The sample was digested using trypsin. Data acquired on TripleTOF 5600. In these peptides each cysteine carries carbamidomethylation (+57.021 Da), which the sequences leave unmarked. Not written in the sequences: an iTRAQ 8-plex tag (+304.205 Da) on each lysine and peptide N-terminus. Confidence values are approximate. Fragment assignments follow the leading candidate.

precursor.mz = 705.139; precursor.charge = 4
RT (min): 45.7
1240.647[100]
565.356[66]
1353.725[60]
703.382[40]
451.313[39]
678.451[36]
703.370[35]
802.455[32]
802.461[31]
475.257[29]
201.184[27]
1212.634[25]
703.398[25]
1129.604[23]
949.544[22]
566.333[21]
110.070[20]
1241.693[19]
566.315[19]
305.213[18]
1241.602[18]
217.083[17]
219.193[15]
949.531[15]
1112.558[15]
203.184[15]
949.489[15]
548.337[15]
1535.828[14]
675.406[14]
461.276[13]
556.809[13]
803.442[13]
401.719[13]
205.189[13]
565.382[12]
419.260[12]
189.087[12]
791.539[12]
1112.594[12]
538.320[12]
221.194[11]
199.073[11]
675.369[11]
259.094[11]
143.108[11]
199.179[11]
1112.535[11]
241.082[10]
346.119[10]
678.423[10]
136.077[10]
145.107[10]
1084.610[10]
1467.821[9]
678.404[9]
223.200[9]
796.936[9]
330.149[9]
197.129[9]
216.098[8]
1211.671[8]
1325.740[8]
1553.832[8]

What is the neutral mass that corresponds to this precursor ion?
It is 2816.527 Da, since (m/z − 1.00728) × 4 gives that value.

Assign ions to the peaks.
451.313 -> y1, 565.356 -> y2, 678.451 -> y3, 791.539 -> y4, 419.260 -> b1, 566.315 -> b2, 703.382 -> b3, 802.455 -> b4, 949.531 -> b5, 475.257 -> b5++, 1112.594 -> b6, 1240.647 -> b7, 1353.725 -> b8, 1553.832 -> b10, 949.489 -> b14++, 548.337 -> y2-NH3, 1535.828 -> b10-H2O, 796.936 -> b11-H2O++, 538.320 -> a2, 189.087 -> int(SE-CO), 199.073 -> int(SE-H2O), 216.098 -> int(SGA), 217.083 -> int(SE), 241.082 -> int(EE-H2O), 259.094 -> int(EE), 110.070 -> immonium H, 136.077 -> immonium Y, 305.213 -> intact tag

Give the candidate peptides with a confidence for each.
NFHVFYQLLSGASEELLNK
Match confidence: 99%

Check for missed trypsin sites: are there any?
It has none.

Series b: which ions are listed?
b1, b2, b3, b4, b5, b6, b7, b8, b10 and b14.